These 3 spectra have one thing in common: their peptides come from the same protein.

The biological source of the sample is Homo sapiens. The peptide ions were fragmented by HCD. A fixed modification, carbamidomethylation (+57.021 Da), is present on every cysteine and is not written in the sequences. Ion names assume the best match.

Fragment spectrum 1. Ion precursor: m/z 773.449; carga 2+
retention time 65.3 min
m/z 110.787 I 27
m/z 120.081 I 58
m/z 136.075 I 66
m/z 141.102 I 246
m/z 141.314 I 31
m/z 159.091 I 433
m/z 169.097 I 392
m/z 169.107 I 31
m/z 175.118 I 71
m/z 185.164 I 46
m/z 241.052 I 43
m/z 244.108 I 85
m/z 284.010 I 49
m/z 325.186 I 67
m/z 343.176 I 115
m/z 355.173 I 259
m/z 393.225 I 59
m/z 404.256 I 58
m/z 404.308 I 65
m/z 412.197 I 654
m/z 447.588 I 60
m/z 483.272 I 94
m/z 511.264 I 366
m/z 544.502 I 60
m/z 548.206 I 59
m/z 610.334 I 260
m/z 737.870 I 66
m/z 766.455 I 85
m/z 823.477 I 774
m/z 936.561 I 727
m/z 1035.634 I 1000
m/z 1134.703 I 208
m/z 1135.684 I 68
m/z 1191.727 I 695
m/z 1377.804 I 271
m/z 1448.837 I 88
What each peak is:
175.118,y1 +R
393.225,y3 +AF
766.455,y6 +LLF
823.477,y7 +G
936.561,y8 +L
1035.634,y9 +V
1134.703,y10 +V
1191.727,y11 +G
1377.804,y12 +W
1448.837,y13 +A
169.097,b2 +PA
355.173,b3 +W
412.197,b4 +G
511.264,b5 +V
610.334,b6 +V
1135.684,b11-H2O
141.102,a2
483.272,a5
244.108,internal WG
343.176,internal WGV
120.081,immonium F
159.091,immonium W
First choice: PAWGVVLGLLFAFR
Match confidence: 99%
Other possibilities: none close

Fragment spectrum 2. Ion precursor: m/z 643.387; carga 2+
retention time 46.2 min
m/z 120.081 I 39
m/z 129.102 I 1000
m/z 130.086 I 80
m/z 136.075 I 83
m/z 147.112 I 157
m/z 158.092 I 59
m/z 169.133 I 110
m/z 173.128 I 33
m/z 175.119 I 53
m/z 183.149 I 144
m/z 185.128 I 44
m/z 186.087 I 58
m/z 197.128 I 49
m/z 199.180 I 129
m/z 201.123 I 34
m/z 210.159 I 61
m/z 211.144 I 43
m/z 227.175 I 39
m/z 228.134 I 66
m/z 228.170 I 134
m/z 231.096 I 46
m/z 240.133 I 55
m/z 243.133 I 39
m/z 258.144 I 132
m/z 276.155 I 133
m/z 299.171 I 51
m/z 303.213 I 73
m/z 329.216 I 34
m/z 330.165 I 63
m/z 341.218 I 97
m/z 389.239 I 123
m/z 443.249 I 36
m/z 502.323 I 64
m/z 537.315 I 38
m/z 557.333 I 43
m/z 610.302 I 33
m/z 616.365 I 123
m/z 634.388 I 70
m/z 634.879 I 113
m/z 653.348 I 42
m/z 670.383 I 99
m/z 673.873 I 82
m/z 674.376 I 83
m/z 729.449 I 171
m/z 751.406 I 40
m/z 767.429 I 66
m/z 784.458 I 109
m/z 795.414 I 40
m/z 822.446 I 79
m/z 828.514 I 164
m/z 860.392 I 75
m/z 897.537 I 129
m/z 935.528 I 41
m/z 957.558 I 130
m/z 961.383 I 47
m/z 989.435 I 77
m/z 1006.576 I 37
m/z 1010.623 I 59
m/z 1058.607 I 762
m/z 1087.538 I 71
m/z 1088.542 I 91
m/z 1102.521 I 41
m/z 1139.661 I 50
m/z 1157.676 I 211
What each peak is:
147.112,y1 +K
276.155,y2 +E
389.239,y3 +L
502.323,y4 +I
616.365,y5 +N
729.449,y6 +L
828.514,y7 +V
957.558,y8 +E
1058.607,y9 +T
1157.676,y10 +V
228.170,b2 +KV
329.216,b3 +T
557.333,b5 +EV
784.458,b7 +LN
897.537,b8 +I
1010.623,b9 +L
1139.661,b10 +E
129.102,y1-H2O
130.086,y1-NH3
258.144,y2-H2O
210.159,b2-H2O
211.144,b2-NH3
767.429,b7-NH3
634.388,p-H2O²⁺
634.879,p-NH3²⁺
173.128,internal VT-CO
199.180,internal IL-CO
201.123,internal VT
227.175,internal IL
228.134,internal LN
231.096,internal TE
243.133,internal LE
330.165,internal VTE
341.218,internal LNI
443.249,internal TEVL
First choice: KVTEVLNILEK
Match confidence: 99%
Other possibilities: none close

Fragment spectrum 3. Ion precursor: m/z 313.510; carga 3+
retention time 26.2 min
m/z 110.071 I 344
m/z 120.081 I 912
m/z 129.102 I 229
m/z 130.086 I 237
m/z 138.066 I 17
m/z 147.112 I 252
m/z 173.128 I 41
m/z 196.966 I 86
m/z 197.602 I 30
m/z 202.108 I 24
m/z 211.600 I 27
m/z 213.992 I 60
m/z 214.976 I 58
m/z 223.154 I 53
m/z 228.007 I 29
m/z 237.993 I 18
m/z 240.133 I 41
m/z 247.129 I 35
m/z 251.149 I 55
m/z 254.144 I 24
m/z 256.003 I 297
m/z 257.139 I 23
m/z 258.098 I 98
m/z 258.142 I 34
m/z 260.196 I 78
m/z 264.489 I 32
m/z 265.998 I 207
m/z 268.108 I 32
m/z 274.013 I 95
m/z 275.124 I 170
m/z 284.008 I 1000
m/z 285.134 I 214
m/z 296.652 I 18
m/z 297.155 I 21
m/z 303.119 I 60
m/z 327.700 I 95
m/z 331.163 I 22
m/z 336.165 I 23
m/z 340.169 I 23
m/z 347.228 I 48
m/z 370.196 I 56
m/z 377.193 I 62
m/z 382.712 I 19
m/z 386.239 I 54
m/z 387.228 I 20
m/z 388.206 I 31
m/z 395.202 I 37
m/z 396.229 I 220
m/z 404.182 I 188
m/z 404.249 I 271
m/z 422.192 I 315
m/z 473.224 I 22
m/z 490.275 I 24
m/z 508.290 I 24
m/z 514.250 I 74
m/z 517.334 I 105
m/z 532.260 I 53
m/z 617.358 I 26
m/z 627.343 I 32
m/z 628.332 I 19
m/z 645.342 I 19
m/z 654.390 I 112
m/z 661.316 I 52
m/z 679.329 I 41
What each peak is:
147.112,y1 +K
260.196,y2 +I
347.228,y3 +S
404.249,y4 +G
517.334,y5 +I
654.390,y6 +H
327.700,y6²⁺
396.229,y7²⁺ +H
264.489,y7³⁺
285.134,b2 +FH
422.192,b3 +H
211.600,b3²⁺
296.652,b5²⁺ +IG
679.329,b6 +S
340.169,b6²⁺
129.102,y1-H2O
130.086,y1-NH3
386.239,y4-H2O
404.182,b3-H2O
661.316,b6-H2O
331.163,b6-H2O²⁺
257.139,a2
223.154,internal HI-CO
240.133,internal IGS-H2O
247.129,internal HH-CO
251.149,internal HI
258.142,internal IGS
275.124,internal HH
388.206,internal HHI
395.202,internal HIGS
110.071,immonium H
120.081,immonium F
First choice: FHHIGSIK
Match confidence: 99%
Other possibilities: none close

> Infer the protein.
Ly6/PLAUR domain-containing protein 4 (LYPD4, Q6UWN0).

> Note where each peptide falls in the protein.
FHHIGSIK (202-209), KVTEVLNILEK (209-219), PAWGVVLGLLFAFR (232-245).

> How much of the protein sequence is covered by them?
32 of its 246 residues (13%).